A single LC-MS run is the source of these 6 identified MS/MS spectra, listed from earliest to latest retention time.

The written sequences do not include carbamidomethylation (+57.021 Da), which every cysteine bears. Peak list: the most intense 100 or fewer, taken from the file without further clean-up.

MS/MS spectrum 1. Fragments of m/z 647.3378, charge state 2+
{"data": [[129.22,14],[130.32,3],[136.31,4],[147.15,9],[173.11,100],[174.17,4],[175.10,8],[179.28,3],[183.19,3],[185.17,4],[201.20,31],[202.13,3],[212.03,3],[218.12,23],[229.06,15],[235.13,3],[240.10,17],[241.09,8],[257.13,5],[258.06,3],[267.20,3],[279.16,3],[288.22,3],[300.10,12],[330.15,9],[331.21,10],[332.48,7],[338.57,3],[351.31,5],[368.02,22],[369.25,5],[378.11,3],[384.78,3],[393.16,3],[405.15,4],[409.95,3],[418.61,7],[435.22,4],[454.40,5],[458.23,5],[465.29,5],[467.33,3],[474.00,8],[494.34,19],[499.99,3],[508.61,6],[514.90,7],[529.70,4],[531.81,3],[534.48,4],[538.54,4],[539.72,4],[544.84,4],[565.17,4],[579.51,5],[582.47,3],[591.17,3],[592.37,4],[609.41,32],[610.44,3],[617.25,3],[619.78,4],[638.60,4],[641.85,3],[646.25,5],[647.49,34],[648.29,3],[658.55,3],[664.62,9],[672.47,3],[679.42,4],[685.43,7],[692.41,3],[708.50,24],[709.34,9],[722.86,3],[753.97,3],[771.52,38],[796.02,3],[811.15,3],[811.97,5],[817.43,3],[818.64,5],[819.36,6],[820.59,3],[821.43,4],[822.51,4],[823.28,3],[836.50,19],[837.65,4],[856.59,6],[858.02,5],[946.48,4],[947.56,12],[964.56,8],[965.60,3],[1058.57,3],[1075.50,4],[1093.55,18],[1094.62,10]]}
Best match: SIEQQVDYLAK
Probability correct: 99%
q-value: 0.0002
Species: Methylorubrum extorquens
Fragment assignments: 173.11 is a2 | 609.41 is y5 | 201.20 is b2 | 708.50 is y6 | 218.12 is y2 | 494.34 is y4 | 836.50 is y7 | 1093.55 is y9 | 129.22 is y1-H2O | 947.56 is y8-NH3 | 331.21 is y3 | 1094.62 is y9 isotope | 330.15 is b3 | 709.34 is y6 isotope | 147.15 is y1 | 964.56 is y8 | 474.00 is y8-H2O^2 | 685.43 is b6 | 458.23 is b4 | 592.37 is y5-NH3 | 837.65 is y7 isotope | 965.60 is y8 isotope | 1058.57 is b9-H2O | 610.44 is y5 isotope | 183.19 is b2-H2O

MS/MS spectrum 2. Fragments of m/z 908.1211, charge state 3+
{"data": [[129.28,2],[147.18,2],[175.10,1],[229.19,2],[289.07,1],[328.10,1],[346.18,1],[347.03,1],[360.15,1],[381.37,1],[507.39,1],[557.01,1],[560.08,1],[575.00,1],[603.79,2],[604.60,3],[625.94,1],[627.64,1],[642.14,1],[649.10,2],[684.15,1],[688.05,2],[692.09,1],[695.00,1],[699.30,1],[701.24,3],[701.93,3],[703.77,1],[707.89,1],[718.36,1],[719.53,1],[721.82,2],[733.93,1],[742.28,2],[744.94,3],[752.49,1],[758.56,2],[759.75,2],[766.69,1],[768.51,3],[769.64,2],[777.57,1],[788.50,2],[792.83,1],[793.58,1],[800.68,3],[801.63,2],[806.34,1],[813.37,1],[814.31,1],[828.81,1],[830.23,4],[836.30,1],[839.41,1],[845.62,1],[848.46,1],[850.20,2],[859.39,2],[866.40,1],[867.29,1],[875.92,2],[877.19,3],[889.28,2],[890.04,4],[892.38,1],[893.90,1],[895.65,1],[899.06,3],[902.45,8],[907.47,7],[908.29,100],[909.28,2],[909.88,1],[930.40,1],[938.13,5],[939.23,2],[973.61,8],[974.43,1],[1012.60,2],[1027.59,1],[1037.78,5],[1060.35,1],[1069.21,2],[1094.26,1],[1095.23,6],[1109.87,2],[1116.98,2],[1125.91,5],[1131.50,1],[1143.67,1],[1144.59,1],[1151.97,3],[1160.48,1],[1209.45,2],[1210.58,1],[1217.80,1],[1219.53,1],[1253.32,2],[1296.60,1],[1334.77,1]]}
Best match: FSADLDKAAGACAAGREGEATSLLAAAK
Probability correct: 99%
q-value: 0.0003
Species: Methylorubrum extorquens
Fragment assignments: 973.61 is y21^2 | 1095.23 is y23^2 | 938.13 is y20^2 | 1037.78 is y22^2 | 1125.91 is b23^2 | 1151.97 is y24^2 | 768.51 is y24^3 | 604.60 is b12^2 | 1069.21 is b22^2 | 758.56 is y16^2 | 1253.32 is b26^2 | 147.18 is y1 | 360.15 is y4 | 848.46 is b8 | 289.07 is y3 | 1217.80 is b25^2 | 777.57 is b7 | 1160.48 is y12 | 845.62 is y9 | 703.77 is b15^2

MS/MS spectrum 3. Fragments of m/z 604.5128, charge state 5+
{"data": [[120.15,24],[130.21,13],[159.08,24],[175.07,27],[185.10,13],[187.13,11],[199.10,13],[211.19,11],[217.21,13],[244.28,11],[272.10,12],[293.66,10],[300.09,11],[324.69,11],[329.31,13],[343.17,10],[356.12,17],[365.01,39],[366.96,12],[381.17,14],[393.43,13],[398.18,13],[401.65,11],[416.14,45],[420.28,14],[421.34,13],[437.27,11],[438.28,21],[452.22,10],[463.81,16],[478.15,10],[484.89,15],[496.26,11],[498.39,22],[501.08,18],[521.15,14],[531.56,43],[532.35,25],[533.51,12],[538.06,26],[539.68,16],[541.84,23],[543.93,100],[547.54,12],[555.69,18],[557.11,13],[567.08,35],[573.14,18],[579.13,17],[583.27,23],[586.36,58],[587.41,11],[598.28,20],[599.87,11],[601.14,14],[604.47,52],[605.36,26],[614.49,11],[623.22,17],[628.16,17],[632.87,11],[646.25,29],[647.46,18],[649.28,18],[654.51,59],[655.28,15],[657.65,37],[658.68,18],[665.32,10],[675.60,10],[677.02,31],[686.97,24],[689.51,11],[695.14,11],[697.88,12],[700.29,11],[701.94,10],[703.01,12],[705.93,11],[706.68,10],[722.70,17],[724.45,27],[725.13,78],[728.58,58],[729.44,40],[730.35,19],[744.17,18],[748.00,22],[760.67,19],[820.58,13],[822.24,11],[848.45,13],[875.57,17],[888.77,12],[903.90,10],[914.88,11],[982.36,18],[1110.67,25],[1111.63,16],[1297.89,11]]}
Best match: ARDTSDTTPLTTRDELIAWFAAGEKPR
Probability correct: 99%
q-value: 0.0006
Fragment assignments: 654.51 is y17^3 | 586.36 is y5 | 728.58 is y7 | 531.56 is y9^2 or b5 | 365.01 is y7^2 | 657.65 is y6 | 567.08 is y10^2 | 646.25 is b6 | 175.07 is y1 | 159.08 is immonium W | 120.15 is immonium F | 658.68 is y6 isotope | 875.57 is y8 | 601.14 is p-H2O^5 | 848.45 is b8 | 272.10 is y2 | 587.41 is y5 isotope | 211.19 is b2-NH3 | 343.17 is b3

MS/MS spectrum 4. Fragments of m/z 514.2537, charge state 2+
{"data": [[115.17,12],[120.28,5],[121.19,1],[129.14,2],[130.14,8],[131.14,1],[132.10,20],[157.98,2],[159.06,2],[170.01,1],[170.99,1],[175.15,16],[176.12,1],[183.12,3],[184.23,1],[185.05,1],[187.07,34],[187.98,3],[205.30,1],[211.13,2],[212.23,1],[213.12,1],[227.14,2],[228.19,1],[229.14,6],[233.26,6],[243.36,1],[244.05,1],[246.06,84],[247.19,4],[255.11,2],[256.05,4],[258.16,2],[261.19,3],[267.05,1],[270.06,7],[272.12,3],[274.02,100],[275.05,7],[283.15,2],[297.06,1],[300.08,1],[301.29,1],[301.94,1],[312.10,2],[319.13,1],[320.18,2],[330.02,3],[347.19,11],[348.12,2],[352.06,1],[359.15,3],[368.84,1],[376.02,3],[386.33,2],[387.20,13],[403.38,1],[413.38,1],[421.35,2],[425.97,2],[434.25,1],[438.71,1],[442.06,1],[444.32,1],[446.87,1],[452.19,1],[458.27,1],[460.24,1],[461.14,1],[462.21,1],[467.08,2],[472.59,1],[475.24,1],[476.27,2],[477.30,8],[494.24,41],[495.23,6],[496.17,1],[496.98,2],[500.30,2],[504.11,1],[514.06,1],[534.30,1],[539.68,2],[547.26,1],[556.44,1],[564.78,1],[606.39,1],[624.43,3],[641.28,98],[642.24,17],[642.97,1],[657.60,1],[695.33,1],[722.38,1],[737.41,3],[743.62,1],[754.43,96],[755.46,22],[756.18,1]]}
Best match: SWLFFGDR
Probability correct: 99%
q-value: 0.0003
Fragment assignments: 274.02 is b2 | 641.28 is y5 | 754.43 is y6 | 246.06 is a2 | 494.24 is y4 | 755.46 is y6 isotope | 642.24 is y5 isotope | 175.15 is y1 | 387.20 is b3 | 347.19 is y3 | 477.30 is y4-NH3 | 495.23 is y4 isotope | 256.05 is b2-H2O | 272.12 is y2-H2O | 359.15 is a3 | 737.41 is y6-NH3 | 159.06 is immonium W | 476.27 is y4-H2O

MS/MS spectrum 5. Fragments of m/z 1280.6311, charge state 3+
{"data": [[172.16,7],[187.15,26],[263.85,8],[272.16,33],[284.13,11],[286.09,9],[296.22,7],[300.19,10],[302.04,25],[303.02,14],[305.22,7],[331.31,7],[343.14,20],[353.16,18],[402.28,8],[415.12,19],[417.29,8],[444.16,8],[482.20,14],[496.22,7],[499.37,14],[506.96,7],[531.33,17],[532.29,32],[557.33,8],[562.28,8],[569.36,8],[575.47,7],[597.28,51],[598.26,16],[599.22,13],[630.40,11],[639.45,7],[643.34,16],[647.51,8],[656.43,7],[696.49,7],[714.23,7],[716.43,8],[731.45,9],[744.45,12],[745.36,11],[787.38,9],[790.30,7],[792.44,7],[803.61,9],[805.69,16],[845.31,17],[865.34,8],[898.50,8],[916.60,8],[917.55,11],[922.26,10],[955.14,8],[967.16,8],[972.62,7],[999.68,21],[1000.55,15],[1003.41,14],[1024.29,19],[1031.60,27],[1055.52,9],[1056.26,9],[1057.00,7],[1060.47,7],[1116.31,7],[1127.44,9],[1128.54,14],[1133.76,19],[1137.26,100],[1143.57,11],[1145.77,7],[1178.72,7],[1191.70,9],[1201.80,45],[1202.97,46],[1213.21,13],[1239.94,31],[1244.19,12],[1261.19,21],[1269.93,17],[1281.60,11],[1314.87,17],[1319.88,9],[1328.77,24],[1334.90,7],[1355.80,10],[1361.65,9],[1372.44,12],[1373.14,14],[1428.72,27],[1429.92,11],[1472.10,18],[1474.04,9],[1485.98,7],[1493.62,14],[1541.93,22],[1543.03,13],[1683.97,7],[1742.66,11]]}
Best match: (-17.03)-QALGEDFIQLSGEDATALGFNAHGGVGCISVVSNVAPR
Probability correct: 90%
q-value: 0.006
Species: Methylorubrum extorquens
Fragment assignments: 597.28 is b6 | 1201.80 is y11 | 272.16 is y2 | 999.68 is y20^2 | 343.14 is y3 | 1024.29 is b20^2 | 353.16 is b4 | 643.34 is y6 | 598.26 is b6 isotope | 482.20 is b5 | 744.45 is b7 | 1056.26 is y21^2 | 172.16 is y3^2 | 296.22 is b3

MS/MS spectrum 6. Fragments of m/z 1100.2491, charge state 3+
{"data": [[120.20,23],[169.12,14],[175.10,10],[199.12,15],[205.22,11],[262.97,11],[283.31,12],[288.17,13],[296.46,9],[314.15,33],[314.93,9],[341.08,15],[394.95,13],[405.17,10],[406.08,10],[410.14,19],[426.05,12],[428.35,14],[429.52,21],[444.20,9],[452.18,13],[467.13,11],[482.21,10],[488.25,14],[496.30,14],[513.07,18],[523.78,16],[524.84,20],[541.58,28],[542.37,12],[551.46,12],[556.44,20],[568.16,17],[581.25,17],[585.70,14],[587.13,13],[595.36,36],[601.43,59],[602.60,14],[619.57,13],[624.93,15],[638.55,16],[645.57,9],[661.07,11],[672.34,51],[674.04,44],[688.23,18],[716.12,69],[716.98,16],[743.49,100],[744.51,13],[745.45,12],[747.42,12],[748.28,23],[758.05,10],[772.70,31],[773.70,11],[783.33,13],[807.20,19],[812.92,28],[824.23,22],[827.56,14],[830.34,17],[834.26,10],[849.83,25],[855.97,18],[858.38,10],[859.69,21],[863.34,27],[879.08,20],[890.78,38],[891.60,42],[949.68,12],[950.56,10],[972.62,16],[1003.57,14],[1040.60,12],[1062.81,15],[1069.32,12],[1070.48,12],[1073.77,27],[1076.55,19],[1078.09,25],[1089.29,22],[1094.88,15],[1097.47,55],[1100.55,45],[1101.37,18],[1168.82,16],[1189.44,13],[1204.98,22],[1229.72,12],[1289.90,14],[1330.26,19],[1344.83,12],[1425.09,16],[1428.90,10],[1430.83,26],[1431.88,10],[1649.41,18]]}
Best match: VLTLDLHAGQIQGFFDIPTDNLFAAPVMVR
Probability correct: 99%
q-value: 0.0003
Species: Methylorubrum extorquens
Fragment assignments: 743.49 is y7 | 716.12 is y13^2 | 601.43 is y5 | 672.34 is y6 | 674.04 is b13^2 | 890.78 is y8 | 314.15 is b3 | 772.70 is y14^2 | 1430.83 is y13 | 120.20 is immonium F | 524.84 is b10^2 | 830.34 is y15^2 | 602.60 is y5 isotope | 1003.57 is y9 | 1289.90 is b12 | 744.51 is y7 isotope | 747.42 is b14^2 | 175.10 is y1 | 1431.88 is y13 isotope | 405.17 is y3 | 645.57 is b12^2

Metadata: Species: Methylorubrum extorquens PA1. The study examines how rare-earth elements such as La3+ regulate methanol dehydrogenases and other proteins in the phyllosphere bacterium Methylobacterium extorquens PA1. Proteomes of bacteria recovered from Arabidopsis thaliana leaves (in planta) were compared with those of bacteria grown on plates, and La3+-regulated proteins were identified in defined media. The sample: strain: PA1; material: bacterial cells. The proteins were cleaved with trypsin. Acquisition details: instrument Orbitrap Fusion, fragmentation HCD. The fragment scans are low resolution (about ±0.5 m/z).